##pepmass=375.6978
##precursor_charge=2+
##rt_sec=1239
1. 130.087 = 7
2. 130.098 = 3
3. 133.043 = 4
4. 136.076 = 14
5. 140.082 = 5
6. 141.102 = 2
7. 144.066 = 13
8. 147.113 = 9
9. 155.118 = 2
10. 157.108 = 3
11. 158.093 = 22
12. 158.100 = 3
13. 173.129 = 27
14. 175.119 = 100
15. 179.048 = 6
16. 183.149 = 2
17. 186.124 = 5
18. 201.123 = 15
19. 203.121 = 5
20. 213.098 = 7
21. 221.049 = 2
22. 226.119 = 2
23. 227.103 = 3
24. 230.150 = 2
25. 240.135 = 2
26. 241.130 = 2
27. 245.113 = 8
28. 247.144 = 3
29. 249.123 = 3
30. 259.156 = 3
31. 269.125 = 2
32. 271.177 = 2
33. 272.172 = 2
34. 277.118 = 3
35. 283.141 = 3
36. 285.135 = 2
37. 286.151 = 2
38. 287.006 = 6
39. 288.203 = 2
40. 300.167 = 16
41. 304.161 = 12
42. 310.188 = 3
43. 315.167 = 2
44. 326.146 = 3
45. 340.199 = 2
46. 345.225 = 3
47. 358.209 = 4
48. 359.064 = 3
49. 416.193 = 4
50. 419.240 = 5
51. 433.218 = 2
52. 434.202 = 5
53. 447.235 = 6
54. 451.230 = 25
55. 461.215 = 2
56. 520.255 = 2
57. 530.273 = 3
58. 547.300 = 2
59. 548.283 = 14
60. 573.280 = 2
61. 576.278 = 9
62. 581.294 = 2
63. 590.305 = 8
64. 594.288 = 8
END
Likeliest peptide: KGGGFER [moderate]
Precursor neutral mass: 749.381 Da
Fragment ions: {"157.108": "y1-H2O", "158.093": "y1-NH3", "175.119": "y1", "186.124": "b2", "226.119": "b3-NH3", "249.123": "int(FE-CO)", "272.172": "a4", "277.118": "int(FE)", "283.141": "y5 2+", "286.151": "y2-H2O", "300.167": "b4", "304.161": "y2", "419.240": "a5", "433.218": "y3-H2O", "434.202": "y3-NH3", "447.235": "b5", "451.230": "y3", "548.283": "a6", "576.278": "b6"}

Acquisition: The biological material was derived from Equus caballus. Sample conditions: material: synovial fluid; health: healthy; collection: post mortem, abattoir; extract: ProteoMiner low-abundance protein enrichment, on-bead tryptic digest. The enzyme used for digestion was trypsin. Acquisition was done on Q Exactive.